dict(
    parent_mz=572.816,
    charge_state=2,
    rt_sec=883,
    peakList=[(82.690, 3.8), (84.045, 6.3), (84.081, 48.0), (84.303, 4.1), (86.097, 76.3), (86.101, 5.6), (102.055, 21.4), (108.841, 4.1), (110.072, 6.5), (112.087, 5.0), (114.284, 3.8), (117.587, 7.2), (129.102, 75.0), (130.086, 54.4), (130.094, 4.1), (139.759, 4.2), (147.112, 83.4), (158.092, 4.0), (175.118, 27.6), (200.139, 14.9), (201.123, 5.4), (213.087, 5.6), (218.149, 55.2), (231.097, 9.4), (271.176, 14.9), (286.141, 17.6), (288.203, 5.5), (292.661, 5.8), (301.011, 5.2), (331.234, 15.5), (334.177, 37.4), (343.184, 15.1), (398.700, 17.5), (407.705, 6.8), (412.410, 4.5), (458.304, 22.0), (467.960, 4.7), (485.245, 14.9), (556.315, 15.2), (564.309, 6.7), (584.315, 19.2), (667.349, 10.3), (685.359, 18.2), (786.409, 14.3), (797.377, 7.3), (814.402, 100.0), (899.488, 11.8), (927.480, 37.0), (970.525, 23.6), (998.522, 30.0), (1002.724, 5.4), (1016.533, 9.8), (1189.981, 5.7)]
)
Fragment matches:
  814.40 b7
  147.11 y1
  86.10 imm. L/I
  129.10 y1-H2O
  218.15 y2
  130.09 y1-NH3
  84.08 imm. K-NH3
  334.18 b6-H2O²⁺
  927.48 b8
  998.52 b9
  970.53 y9-H2O
  102.06 imm. E
  584.32 b5
  685.36 b6
  398.70 b7-H2O²⁺
  331.23 y3
  556.32 a5
  343.18 b6²⁺
  485.25 b4
  200.14 y2-H2O
  786.41 a7
  899.49 a8
  667.35 b6-H2O
  231.10 internal TE
  797.38 b7-NH3
  407.71 b7²⁺
  564.31 precursor-NH3²⁺
  84.05 imm. E-H2O
  292.66 b5²⁺
  213.09 internal TE-H2O
  201.12 y2-NH3
  112.09 imm. R-NH3
Candidate: REAQVTELAK
Assignment confidence: firm
Next best: none
Mods: none
Theoretical neutral mass: 1143.6248 Da
Matched intensity: 84%
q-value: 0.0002
Taxon: Nitrospira moscoviensis
Precursor neutral mass: 1143.617 Da

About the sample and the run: Sample origin: Nitrospira moscoviensis. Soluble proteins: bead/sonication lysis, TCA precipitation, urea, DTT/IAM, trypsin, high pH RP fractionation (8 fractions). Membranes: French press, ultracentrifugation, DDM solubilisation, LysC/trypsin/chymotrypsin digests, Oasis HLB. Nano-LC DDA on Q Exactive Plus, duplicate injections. Experimental condition: run type: fraction series; strain: M-1; genome: NZ_CP011801.1; material: cells; medium: NOB mineral salts medium with nitrite; setting: membrane bioreactor, steady state; extract: soluble protein fraction, high pH reversed-phase fractionated; fraction: high pH fraction 2. The digest was prepared with trypsin.